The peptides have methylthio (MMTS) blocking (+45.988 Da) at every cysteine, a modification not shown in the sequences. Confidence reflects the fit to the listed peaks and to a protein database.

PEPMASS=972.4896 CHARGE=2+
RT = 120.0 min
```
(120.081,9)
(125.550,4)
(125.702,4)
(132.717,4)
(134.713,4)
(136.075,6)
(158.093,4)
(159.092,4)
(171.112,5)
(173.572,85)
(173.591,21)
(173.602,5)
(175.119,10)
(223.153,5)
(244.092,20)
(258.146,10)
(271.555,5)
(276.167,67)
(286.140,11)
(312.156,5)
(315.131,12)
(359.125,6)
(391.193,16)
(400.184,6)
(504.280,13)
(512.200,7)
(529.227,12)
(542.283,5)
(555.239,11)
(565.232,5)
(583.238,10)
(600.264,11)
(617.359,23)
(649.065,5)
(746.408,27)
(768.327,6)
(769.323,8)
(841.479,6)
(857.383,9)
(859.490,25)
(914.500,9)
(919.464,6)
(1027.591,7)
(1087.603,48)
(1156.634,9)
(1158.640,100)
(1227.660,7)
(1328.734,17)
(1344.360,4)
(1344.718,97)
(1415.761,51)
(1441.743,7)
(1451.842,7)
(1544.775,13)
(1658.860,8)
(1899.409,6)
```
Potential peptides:
- DGLNEAWADLLELIDTR: confident
Mods: none | Error: +0.5 ppm | Explained intensity: 69% | Protein: Spectrin beta chain, non-erythrocytic 1 (Sptbn1, Q62261) | Protein positions: 1781-1797
Assigned peaks:
```
(120.081,9) [unknown]
(125.550,4) [unknown]
(125.702,4) [unknown]
(132.717,4) [unknown]
(134.713,4) [unknown]
(136.075,6) [unknown]
(158.093,4) [y1-NH3]
(159.092,4) [imm(W)]
(171.112,5) [internal GL]
(173.572,85) [unknown]
(173.591,21) [unknown]
(173.602,5) [unknown]
(175.119,10) [y1]
(223.153,5) [unknown]
(244.092,20) [internal NE]
(258.146,10) [a3]
(271.555,5) [unknown]
(276.167,67) [y2]
(286.140,11) [b3]
(312.156,5) [unknown]
(315.131,12) [internal NEA]
(359.125,6) [unknown]
(391.193,16) [y3]
(400.184,6) [b4]
(504.280,13) [y4]
(512.200,7) [b5-NH3]
(529.227,12) [b5]
(542.283,5) [unknown]
(555.239,11) [unknown]
(565.232,5) [unknown]
(583.238,10) [b6-NH3]
(600.264,11) [b6]
(617.359,23) [y5]
(649.065,5) [unknown]
(746.408,27) [y6]
(768.327,6) [b7-H2O]
(769.323,8) [b7-NH3]
(841.479,6) [y7-H2O]
(857.383,9) [b8]
(859.490,25) [y7]
(914.500,9) [unknown]
(919.464,6) [unknown]
(1027.591,7) [unknown]
(1087.603,48) [y9]
(1156.634,9) [unknown]
(1158.640,100) [y10]
(1227.660,7) [unknown]
(1328.734,17) [unknown]
(1344.360,4) [unknown]
(1344.718,97) [y11]
(1415.761,51) [y12]
(1441.743,7) [unknown]
(1451.842,7) [unknown]
(1544.775,13) [unknown]
(1658.860,8) [y14]
(1899.409,6) [unknown]
```

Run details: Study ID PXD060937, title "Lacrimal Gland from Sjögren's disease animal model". The sample analysed here came from Mus musculus. Sample conditions: material: lacrimal gland; strain: NOR/LtJ (NOD-derived); health: Sjögren's disease model (dry eye); time: 38 weeks of age; extract: urea lysate, S-Trap tryptic digest. The proteins were cleaved with trypsin. The instrument in this experiment was Orbitrap Fusion ETD; ions were fragmented by HCD.